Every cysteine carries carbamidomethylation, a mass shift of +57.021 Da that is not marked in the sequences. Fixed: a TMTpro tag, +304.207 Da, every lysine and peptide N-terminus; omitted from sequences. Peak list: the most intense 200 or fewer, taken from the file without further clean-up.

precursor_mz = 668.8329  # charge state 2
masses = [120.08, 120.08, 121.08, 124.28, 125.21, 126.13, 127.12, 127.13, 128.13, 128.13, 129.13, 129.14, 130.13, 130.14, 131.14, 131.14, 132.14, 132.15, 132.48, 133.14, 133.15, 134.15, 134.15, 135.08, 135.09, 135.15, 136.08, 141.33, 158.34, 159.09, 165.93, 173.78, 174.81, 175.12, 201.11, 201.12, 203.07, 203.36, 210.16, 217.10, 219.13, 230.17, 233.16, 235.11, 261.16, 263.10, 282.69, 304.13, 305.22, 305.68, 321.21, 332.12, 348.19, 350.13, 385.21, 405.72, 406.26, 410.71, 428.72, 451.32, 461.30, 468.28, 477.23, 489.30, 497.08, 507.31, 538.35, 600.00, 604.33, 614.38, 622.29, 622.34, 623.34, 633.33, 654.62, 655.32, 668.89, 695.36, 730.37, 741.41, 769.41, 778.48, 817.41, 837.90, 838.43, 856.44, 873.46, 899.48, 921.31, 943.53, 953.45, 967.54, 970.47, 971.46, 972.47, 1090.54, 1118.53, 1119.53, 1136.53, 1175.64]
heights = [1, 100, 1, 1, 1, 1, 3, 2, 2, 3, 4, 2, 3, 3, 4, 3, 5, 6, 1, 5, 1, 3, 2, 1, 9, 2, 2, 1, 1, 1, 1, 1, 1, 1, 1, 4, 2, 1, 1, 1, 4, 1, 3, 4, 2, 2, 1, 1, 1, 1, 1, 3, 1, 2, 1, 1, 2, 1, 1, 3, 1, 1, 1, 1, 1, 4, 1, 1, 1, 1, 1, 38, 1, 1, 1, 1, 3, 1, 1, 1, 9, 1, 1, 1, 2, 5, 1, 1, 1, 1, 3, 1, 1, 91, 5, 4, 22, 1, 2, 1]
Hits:
* TTDFSDFLS, probability 99%
Modified residues: only the fixed ones
Mass error: -0.5 ppm
Share of listed intensity explained: 87%
Backbone bonds with an ion: 7 of 8
Organism: Mus musculus
Precursor neutral mass: 1335.651 Da
Peptide ends: one end was not made by the enzyme
Order not fixed by the main ion series: L8-S9
Fragment annotation: 219.13 -> y2, 406.26 -> b1, 507.31 -> b2, 622.34 -> b3, 769.41 -> b4, 856.44 -> b5, 971.46 -> b6, 1118.53 -> b7, 201.12 -> y2-H2O, 348.19 -> y3-H2O, 489.30 -> b2-H2O, 604.33 -> b3-H2O, 838.43 -> b5-H2O, 953.45 -> b6-H2O, 741.41 -> a4, 1090.54 -> a7, 203.07 -> SD internal, 217.10 -> FS-H2O internal, 233.16 -> FL-CO internal, 235.11 -> FS internal, 261.16 -> FL internal, 263.10 -> DF internal, 332.12 -> DFS-H2O internal, 350.13 -> DFS internal, 120.08 -> immonium F, 305.22 -> intact tag, 126.13 -> tag reporter, 127.12 -> tag reporter, 127.13 -> tag reporter, 128.13 -> tag reporter, 128.13 -> tag reporter, 129.13 -> tag reporter, 129.14 -> tag reporter, 130.13 -> tag reporter, 130.14 -> tag reporter, 131.14 -> tag reporter, 131.14 -> tag reporter, 132.14 -> tag reporter, 132.15 -> tag reporter, 133.14 -> tag reporter, 133.15 -> tag reporter, 134.15 -> tag reporter, 134.15 -> tag reporter, 135.15 -> tag reporter, 121.08 -> immonium F M+1, 623.34 -> b3 M+1, 972.47 -> b6 M+1, 1119.53 -> b7 M+1

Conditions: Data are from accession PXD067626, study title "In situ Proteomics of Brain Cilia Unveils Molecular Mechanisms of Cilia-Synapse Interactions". Biological source: Mus musculus. Recorded for this sample: extract: streptavidin-enriched biotinylated proteins; fraction: fraction 5. The proteins had been digested by trypsin. Precursor fragmentation: HCD.